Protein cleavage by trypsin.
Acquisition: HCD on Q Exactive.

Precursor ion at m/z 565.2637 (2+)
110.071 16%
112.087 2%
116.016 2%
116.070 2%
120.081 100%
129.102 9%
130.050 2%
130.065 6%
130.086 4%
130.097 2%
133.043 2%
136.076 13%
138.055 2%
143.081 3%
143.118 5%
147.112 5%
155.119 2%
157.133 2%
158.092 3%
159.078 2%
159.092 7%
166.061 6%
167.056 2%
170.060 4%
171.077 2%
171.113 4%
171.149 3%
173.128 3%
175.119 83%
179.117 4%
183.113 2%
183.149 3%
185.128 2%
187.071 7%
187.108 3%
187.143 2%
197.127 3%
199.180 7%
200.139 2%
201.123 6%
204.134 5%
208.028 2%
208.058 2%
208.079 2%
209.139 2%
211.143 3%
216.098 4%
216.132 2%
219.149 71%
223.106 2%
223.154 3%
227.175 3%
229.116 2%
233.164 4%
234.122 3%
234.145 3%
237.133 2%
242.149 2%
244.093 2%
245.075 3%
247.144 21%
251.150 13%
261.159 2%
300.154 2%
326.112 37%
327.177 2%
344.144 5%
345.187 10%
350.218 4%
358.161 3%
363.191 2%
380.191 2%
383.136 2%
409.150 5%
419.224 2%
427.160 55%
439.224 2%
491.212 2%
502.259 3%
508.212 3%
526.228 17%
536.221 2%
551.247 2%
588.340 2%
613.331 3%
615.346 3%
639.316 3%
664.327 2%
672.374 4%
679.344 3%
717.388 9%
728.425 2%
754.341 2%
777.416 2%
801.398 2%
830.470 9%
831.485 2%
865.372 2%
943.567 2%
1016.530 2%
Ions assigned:
| m/z | ion |
|---|---|
| 120.081 | imm. F |
| 175.119 | y1+ |
| 219.149 | a2+ |
| 427.160 | y3+ |
| 326.112 | y2+ |
| 247.144 | b2+ |
| 526.228 | y4+ |
| 201.123 | int(VT) |
| 409.150 | y3-H2O+ |
| 344.144 | int(VED) |
| 639.316 | y5+ |
| 158.092 | y1-NH3+ |
| 358.161 | int(EDL) |
| 173.128 | int(VT-CO) |
| 245.075 | int(ED) |
| 865.372 | y7-H2O+ |
| 491.212 | b4+ |
| 183.113 | int(VT-H2O) |
| 229.116 | int(VE) |
| 112.087 | imm. R-NH3 |
| 754.341 | y6+ |
Best hit: FVEDLVTC[+47.9847]R 0.90
Modified residues: trioxidation on C8
Chemical formula: C47H76N12O18S
Calculated monoisotopic mass: 1128.5121 Da
Bond coverage: 7 of 8
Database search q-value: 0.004
Measured neutral mass: 1128.513 Da